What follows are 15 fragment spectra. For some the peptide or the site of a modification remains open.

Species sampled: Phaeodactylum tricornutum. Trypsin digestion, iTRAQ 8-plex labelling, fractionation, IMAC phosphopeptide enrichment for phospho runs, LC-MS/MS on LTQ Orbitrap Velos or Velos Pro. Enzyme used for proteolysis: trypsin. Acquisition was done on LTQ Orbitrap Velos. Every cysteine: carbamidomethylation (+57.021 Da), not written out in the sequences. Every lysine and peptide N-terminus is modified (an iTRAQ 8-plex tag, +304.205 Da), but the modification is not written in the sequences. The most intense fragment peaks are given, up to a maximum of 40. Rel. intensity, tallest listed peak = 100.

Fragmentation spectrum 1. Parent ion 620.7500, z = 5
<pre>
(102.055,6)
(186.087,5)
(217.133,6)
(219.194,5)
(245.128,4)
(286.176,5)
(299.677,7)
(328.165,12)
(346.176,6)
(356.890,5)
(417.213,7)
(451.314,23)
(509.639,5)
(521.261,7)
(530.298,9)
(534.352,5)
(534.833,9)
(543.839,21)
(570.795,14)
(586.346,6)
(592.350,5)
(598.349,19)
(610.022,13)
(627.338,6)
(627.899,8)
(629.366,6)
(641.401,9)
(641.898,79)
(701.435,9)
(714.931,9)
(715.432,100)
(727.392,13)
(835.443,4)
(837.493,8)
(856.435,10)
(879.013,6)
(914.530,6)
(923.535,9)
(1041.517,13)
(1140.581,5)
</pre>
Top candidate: KFTTPVFPFTAIVGQEEM[Oxidation]K selected as M+1 [99%]
Modified residues: oxidation on M18 | Calculated mass: 3097.7290 Da | Cleavages seen: 11 of 18 | Taxon: Phaeodactylum tricornutum | Neutral mass: 3098.714 Da (M+1 peak) | Residues whose order the peaks leave open: K1-T4, P5-V6, P8-F9, T10-A11, G14-Q15
Ions assigned: 451.314: y1, 598.349: y2, 299.677: y2^2, 727.392: y3, 856.435: y4, 1041.517: y6, 521.261: y6^2, 1140.581: y7, 570.795: y7^2, 627.338: y8^2, 835.443: y12^2, 543.839: b4^2, 641.898: b6^2, 715.432: b7^2, 837.493: b9^2, 923.535: b11^2, 534.352: y2-CH4SO, 534.833: b4-H2O^2, 879.013: b10-H2O^2, 914.530: b11-H2O^2, 186.087: internal-GQ, 217.133: internal-FP-CO, 245.128: internal-FP, 286.176: internal-TAI, 328.165: internal-PFT-H2O, 346.176: internal-PFT, 417.213: internal-PFTA, 530.298: internal-PFTAI, 629.366: internal-PFTAIV, 102.055: imm(E)

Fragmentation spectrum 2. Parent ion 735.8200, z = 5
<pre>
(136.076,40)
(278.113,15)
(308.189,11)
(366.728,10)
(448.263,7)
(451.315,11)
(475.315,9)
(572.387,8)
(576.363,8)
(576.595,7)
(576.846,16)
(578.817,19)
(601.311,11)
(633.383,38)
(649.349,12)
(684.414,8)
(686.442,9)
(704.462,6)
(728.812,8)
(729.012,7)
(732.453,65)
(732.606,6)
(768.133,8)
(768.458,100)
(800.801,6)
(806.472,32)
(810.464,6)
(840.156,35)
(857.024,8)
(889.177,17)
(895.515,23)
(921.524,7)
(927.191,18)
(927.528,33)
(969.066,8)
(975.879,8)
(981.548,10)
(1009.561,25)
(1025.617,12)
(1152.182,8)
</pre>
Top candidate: GLTGVYNFTNPGVISHNQVLDLFKK selected as M+1 [65%]; alternatively GLTGVYNFTN[Deamidated]PGVISHNQVLDLFKK [30%]
Deamidation and a 13C precursor both add about 1 Da.
Taxon: Phaeodactylum tricornutum | Neutral mass: 3674.064 Da (M+1 peak)
Ions assigned for the leading candidate: 451.315: y1, 572.387: y4^2, 686.442: y6^2, 857.024: y9^2, 969.066: y11^2, 1025.617: y12^2, 1152.182: y15^2, 768.458: y15^3, 806.472: y16^3, 840.156: y17^3, 889.177: y18^3, 927.191: y19^3, 981.548: y20^3, 475.315: b2, 576.363: b3, 633.383: b4, 732.453: b5, 895.515: b6, 1009.561: b7, 704.462: a5, 278.113: internal-YN, 136.076: imm(Y), 927.528: y19^3+i

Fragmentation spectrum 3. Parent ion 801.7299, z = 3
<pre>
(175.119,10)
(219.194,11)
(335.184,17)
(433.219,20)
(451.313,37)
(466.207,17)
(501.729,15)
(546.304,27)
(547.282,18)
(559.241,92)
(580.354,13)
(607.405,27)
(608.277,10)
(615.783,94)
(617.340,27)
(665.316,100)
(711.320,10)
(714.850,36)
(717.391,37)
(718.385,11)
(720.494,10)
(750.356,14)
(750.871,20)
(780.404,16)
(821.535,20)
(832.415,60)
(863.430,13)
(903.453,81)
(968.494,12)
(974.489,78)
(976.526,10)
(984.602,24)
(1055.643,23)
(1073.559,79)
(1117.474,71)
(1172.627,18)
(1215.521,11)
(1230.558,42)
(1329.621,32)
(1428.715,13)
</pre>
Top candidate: DGSM[Oxidation]YGADLVVAADGIDSAVR selected as M+1 [99%]
Modified residues: oxidation on M4 | Calculated mass: 2401.1738 Da | Cleavages seen: 10 of 20 | Taxon: Phaeodactylum tricornutum | Neutral mass: 2402.168 Da (M+1 peak) | Residues whose order the peaks leave open: D1-M4, Y5-D8, G15-I16, D17-V20
Ions assigned: 175.119: y1, 547.282: y5, 717.391: y7, 832.415: y8, 903.453: y9, 974.489: y10, 1073.559: y11, 1172.627: y12, 711.320: b4, 1117.474: b8, 1230.558: b9, 1329.621: b10

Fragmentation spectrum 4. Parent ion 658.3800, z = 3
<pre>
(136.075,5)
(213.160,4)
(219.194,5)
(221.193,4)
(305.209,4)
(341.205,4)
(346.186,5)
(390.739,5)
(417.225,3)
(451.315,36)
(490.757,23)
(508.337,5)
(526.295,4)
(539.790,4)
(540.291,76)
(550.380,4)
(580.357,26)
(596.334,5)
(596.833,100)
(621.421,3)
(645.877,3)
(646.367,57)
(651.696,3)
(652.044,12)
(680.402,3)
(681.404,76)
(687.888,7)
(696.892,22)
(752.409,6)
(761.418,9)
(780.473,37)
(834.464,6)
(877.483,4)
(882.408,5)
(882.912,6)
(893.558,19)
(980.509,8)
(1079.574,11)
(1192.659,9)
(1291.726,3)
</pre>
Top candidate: RDDAAFVLVTEK selected as M+1 [99%]
Modified residues: only the fixed ones | Calculated mass: 1971.1250 Da | Cleavages seen: 8 of 11 | Taxon: Phaeodactylum tricornutum | Neutral mass: 1972.118 Da (M+1 peak) | Residues whose order the peaks leave open: R1-D3
Ions assigned: 451.315: y1, 580.357: y2, 681.404: y3, 341.205: y3^2, 780.473: y4, 390.739: y4^2, 893.558: y5, 346.186: b3^2, 417.225: b5^2, 980.509: b6, 490.757: b6^2, 1079.574: b7, 540.291: b7^2, 1192.659: b8, 596.833: b8^2, 1291.726: b9, 646.367: b9^2, 696.892: b10^2, 761.418: b11^2, 687.888: b10-H2O^2, 752.409: b11-H2O^2, 652.044: prec-H2O^3, 213.160: internal-VL, 305.209: cleaved tag

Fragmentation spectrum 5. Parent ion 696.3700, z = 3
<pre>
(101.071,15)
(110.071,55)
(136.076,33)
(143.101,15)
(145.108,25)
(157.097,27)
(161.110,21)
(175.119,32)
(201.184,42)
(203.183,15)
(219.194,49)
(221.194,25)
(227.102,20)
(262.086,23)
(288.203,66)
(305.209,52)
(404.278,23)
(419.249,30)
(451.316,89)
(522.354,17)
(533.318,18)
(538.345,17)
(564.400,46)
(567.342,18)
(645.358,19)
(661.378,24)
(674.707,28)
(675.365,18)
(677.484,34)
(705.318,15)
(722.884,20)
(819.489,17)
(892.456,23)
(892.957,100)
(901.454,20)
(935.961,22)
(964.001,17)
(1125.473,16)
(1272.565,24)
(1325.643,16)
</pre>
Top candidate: M[Oxidation]IEGSDGDFHLLK selected as M+1 [75%]; alternatively none of these [25%]
Neutral mass: 2086.088 Da (M+1 peak)
Ions assigned: 451.316: y1, 564.400: y2, 677.484: y3, 1272.565: b9, 705.318: b10^2, 674.707: prec-CH4SO^3, 110.071: imm(H), 305.209: cleaved tag

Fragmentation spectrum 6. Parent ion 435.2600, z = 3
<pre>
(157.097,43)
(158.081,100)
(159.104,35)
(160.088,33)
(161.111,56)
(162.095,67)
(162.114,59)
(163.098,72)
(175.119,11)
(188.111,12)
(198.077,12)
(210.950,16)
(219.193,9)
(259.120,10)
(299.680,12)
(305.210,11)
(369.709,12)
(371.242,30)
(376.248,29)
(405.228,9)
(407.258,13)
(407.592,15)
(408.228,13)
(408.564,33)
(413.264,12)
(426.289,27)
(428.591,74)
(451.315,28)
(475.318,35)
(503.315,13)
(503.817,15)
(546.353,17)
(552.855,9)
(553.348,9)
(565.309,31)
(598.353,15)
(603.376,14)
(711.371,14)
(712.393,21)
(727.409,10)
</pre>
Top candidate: AVAGTM[Oxidation]K selected as M+2 [99%]
Modified residues: oxidation on M6 | Calculated mass: 1300.7634 Da | Cleavages seen: 6 of 6 | Neutral mass: 1302.758 Da (M+2 peak) | Residues whose order the peaks leave open: none
Ions assigned: 451.315: y1, 598.353: y2, 299.680: y2^2, 376.248: b1, 475.318: b2, 546.353: b3, 603.376: b4, 369.709: y4-H2O^2, 405.228: y5-H2O^2, 413.264: prec-CH4SO^3, 428.591: prec-H2O^3, 305.210: cleaved tag

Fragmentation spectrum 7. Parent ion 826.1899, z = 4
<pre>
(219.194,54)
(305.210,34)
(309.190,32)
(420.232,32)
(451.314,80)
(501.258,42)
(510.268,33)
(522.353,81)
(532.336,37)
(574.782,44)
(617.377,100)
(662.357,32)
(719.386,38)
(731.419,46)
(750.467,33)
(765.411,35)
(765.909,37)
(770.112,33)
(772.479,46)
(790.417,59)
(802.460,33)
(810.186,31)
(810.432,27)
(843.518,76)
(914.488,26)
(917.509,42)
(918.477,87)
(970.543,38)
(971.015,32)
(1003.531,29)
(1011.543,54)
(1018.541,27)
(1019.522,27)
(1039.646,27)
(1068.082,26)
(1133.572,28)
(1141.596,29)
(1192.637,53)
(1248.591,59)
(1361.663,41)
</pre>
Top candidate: DLEGAQTM[Oxidation]IDKIIDDTN[Deamidated]ANPVFVR selected as M+1 [85%]; alternatively none of these [15%]
Modified residues: oxidation on M8 and deamidation on N17 | Calculated mass: 3299.7169 Da | Cleavages seen: 16 of 23 | Taxon: Phaeodactylum tricornutum | Neutral mass: 3300.730 Da (M+1 peak) | Residues whose order the peaks leave open: L2-E3, D10-I12, P20-R24
Ions assigned: 617.377: y5, 309.190: y5^2, 731.419: y6, 802.460: y7, 1018.541: y9, 1133.572: y10, 1248.591: y11, 1361.663: y12, 1011.543: y15^2, 1068.082: y16^2, 1141.596: y17^2, 420.232: b1, 662.357: b3, 719.386: b4, 790.417: b5, 918.477: b6, 1019.522: b7, 970.543: b12^2, 1192.637: b16^2, 501.258: y9-NH3^2, 305.210: cleaved tag

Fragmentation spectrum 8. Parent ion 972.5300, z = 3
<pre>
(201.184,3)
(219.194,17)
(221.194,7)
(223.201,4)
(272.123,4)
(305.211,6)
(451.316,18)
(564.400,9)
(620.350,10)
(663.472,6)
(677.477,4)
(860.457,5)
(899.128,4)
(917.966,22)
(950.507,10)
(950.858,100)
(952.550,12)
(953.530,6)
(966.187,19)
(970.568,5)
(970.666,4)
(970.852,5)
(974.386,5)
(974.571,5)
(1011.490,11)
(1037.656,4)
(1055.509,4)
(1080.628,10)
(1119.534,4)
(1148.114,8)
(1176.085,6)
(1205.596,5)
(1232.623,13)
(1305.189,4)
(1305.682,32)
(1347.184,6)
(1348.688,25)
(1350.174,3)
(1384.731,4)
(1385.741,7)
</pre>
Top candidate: SIDFEDKFEDM[Oxidation]GAQLIK selected as M+1 [99%]
Modified residues: oxidation on M11 | Calculated mass: 2913.5562 Da | Cleavages seen: 8 of 16 | Taxon: Phaeodactylum tricornutum | Neutral mass: 2914.568 Da (M+1 peak) | Residues whose order the peaks leave open: S1-D3, F4-D6, K7-E9, M11-A13
Ions assigned: 451.316: y1, 564.400: y2, 677.477: y3, 1080.628: y7, 952.550: y11^2, 1148.114: y14^2, 620.350: b3, 1011.490: b6, 860.457: b9^2, 917.966: b10^2, 1055.509: b13^2, 1119.534: b14^2, 1176.085: b15^2, 1232.623: b16^2, 950.858: prec-CH4SO^3, 966.187: prec-H2O^3, 305.211: cleaved tag

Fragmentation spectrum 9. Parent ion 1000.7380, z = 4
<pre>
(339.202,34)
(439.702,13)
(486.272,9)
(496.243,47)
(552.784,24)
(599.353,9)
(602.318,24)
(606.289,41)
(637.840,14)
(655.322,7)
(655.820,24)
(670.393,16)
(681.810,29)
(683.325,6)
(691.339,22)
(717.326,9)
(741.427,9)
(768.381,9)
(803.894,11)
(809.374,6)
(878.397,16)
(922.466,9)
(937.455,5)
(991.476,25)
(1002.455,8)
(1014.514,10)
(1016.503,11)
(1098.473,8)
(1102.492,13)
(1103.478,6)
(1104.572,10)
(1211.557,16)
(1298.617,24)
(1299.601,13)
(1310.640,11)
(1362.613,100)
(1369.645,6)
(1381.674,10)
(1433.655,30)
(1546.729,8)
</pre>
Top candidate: GAM[Dioxidation]DNCIIVAATASDAAPLQFLAPYTGAAM[Oxidation]GEFFR [35%]; alternatively none of these [65%]
Neutral mass: 3998.923 Da
Ions assigned: 655.322: y5, 1102.492: y10, 1362.613: y12, 681.810: y12^2, 1433.655: y13, 717.326: y13^2, 1546.729: y14, 1016.503: y18^2, 1098.473: b7, 1211.557: b8, 1310.640: b9, 1381.674: b10, 937.455: y9-CH4SO, 1298.617: y12-CH4SO, 1369.645: y13-CH4SO, 339.202: internal-PLQ, 486.272: internal-CIIV, 599.353: internal-PLQFL, 670.393: internal-PLQFLA

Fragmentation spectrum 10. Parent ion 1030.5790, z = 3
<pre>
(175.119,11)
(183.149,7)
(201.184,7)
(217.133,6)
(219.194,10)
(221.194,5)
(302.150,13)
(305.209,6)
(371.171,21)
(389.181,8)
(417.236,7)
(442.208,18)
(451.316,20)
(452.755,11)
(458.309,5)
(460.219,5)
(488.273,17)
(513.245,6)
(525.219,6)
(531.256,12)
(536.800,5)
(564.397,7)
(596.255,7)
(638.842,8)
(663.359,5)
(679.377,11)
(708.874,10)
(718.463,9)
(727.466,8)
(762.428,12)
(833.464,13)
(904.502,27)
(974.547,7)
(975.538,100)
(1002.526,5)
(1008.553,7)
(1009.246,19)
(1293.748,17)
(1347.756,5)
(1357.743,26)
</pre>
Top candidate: TEGAVAAAPFGSAAILPISWM[Oxidation]YIK selected as M+1 [80%]; alternatively TEGAVAAAPFGSAAILPISW[Oxidation]MYIK selected as M+1 [10%]; alternatively none of these [10%]
The doubt is over which residue is modified.
Taxon: Phaeodactylum tricornutum | Neutral mass: 3088.715 Da (M+1 peak)
Ions assigned for the leading candidate: 451.316: y1, 564.397: y2, 727.466: y3, 1357.743: y8, 679.377: y8^2, 663.359: b4, 762.428: b5, 833.464: b6, 904.502: b7, 975.538: b8, 1293.748: y8-CH4SO, 302.150: internal-PFG, 389.181: internal-PFGS, 460.219: internal-PFGSA, 531.256: internal-PFGSAA, 305.209: cleaved tag

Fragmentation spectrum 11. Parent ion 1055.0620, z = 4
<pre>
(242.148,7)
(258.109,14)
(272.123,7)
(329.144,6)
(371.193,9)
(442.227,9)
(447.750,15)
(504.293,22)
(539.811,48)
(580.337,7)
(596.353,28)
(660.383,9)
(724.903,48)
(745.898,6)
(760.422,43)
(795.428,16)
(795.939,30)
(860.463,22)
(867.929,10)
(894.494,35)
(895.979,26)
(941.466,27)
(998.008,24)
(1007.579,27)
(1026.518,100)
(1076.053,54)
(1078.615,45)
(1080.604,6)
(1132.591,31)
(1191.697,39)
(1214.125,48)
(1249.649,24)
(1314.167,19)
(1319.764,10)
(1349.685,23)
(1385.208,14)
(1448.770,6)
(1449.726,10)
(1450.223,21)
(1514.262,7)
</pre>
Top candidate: FQGSAVLALQEAAEAYLVGLFEDTNLCAIHAKR selected as M+3 [35%]; alternatively FQGSAVLALQEAAEAYLVGLFEDTN[Deamidated]LCAIHAKR selected as M+2 [25%]; alternatively none of these [40%]
Deamidation and a 13C precursor both add about 1 Da.
Neutral mass: 4216.219 Da (M+3 peak)
Ions assigned for the leading candidate: 580.337: b2, 795.428: b5, 894.494: b6, 1007.579: b7, 1078.615: b8, 1191.697: b9, 1319.764: b10

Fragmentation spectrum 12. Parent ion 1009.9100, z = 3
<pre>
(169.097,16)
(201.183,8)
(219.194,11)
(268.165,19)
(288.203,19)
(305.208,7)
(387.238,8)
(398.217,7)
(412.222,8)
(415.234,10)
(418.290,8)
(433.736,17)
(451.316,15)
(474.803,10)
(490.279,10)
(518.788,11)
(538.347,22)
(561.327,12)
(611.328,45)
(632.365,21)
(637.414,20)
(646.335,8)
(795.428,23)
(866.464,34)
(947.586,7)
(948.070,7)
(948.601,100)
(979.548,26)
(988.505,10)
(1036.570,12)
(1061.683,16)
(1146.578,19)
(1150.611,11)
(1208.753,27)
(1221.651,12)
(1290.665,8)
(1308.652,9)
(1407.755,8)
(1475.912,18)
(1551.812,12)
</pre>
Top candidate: NAAAYALGNASVGSPAVFLPTIVSK selected as M+1 [99%]
Modified residues: only the fixed ones | Calculated mass: 3025.7062 Da | Cleavages seen: 16 of 24 | Taxon: Phaeodactylum tricornutum | Neutral mass: 3026.708 Da (M+1 peak) | Residues whose order the peaks leave open: N1-A3, S11-V12, G13-S14, P15-V17, P20-I22
Ions assigned: 451.316: y1, 538.347: y2, 637.414: y3, 948.601: y6, 474.803: y6^2, 1061.683: y7, 1208.753: y8, 1475.912: y11, 561.327: b3, 632.365: b4, 795.428: b5, 866.464: b6, 979.548: b7, 1036.570: b8, 1150.611: b9, 1221.651: b10, 1407.755: b12, 1551.812: b14, 1290.665: b11-H2O, 169.097: internal-PA, 268.165: internal-PAV, 415.234: internal-PAVF

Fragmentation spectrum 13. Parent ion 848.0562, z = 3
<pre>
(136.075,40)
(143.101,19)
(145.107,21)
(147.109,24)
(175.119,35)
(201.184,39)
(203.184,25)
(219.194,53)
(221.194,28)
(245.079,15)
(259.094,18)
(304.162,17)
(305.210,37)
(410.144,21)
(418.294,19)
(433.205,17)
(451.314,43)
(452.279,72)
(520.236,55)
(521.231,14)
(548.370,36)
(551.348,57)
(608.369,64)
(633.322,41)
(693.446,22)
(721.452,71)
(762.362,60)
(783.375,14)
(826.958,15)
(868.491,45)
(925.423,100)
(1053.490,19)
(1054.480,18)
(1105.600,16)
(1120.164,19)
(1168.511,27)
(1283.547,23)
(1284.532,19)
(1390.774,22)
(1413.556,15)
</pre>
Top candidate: FVGLM[Oxidation]FDEDN[Deamidated]QYELSEER [55%]; alternatively FVGLM[Oxidation]FDEDNQ[Deamidated]YELSEER [40%]
The doubt is over which residue is modified.
Taxon: Phaeodactylum tricornutum | Neutral mass: 2541.147 Da
Ions assigned for the leading candidate: 175.119: y1, 304.162: y2, 433.205: y3, 520.236: y4, 633.322: y5, 762.362: y6, 925.423: y7, 1053.490: y8, 1168.511: y9, 1283.547: y10, 452.279: b1, 551.348: b2, 608.369: b3, 721.452: b4, 868.491: b5, 245.079: internal-DE, 259.094: internal-EE, 136.075: imm(Y), 305.210: cleaved tag

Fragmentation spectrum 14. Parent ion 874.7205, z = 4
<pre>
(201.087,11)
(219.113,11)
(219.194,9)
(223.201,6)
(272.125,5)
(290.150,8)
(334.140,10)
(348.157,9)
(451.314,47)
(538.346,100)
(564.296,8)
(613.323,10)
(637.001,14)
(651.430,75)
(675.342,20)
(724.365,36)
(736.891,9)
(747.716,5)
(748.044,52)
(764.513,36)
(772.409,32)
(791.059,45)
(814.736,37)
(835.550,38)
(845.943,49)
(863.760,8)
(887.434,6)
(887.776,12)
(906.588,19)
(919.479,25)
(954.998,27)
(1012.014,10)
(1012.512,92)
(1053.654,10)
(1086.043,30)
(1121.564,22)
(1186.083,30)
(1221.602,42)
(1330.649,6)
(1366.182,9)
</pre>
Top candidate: KYAEDEQAFFADFAEAFAALISK selected as M+1 [99%]
Modified residues: only the fixed ones | Calculated mass: 3493.8538 Da | Cleavages seen: 16 of 22 | Taxon: Phaeodactylum tricornutum | Neutral mass: 3494.853 Da (M+1 peak) | Residues whose order the peaks leave open: K1-Q7
Ions assigned: 451.314: y1, 538.346: y2, 651.430: y3, 764.513: y4, 835.550: y5, 906.588: y6, 1053.654: y7, 736.891: b7^2, 772.409: b8^2, 845.943: b9^2, 919.479: b10^2, 954.998: b11^2, 1012.512: b12^2, 1086.043: b13^2, 1121.564: b14^2, 1186.083: b15^2, 1221.602: b16^2, 1330.649: b18^2, 1366.182: b19^2, 201.087: internal-AE, 219.113: internal-AF, 290.150: internal-AFA, 334.140: internal-FAD

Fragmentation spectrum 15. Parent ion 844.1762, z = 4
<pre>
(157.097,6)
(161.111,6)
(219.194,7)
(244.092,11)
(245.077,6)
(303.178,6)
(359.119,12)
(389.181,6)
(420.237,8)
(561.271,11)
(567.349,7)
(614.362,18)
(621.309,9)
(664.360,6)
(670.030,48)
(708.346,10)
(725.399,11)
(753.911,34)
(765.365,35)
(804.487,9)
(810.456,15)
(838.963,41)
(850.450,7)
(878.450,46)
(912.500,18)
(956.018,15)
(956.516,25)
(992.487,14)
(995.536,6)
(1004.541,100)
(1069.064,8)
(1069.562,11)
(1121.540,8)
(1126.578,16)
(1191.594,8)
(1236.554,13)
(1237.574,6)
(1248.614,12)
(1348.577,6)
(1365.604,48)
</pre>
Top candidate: DNSSGINEDEPSFGLGSNDSKPTIAGR selected as M+1 [99%]
Modified residues: only the fixed ones | Calculated mass: 3371.6691 Da | Cleavages seen: 18 of 26 | Neutral mass: 3372.676 Da (M+1 peak) | Residues whose order the peaks leave open: N2-S3, S17-D19, S20-K21, P22-I24, A25-R27
Ions assigned: 303.178: y3, 614.362: y6, 567.349: y8^2, 725.399: y11^2, 753.911: y12^2, 810.456: y13^2, 838.963: y14^2, 912.500: y15^2, 956.018: y16^2, 1004.541: y17^2, 670.030: y17^3, 1069.064: y18^2, 1126.578: y19^2, 420.237: b1, 621.309: b3, 708.346: b4, 765.365: b5, 878.450: b6, 992.487: b7, 1121.540: b8, 1236.554: b9, 1365.604: b10, 995.536: y17-H2O^2, 1348.577: b10-NH3, 850.450: a6, 244.092: internal-NE, 245.077: internal-ED, 359.119: internal-NED, 389.181: internal-PSFG, 956.516: y16^2+i, 1069.562: y18^2+i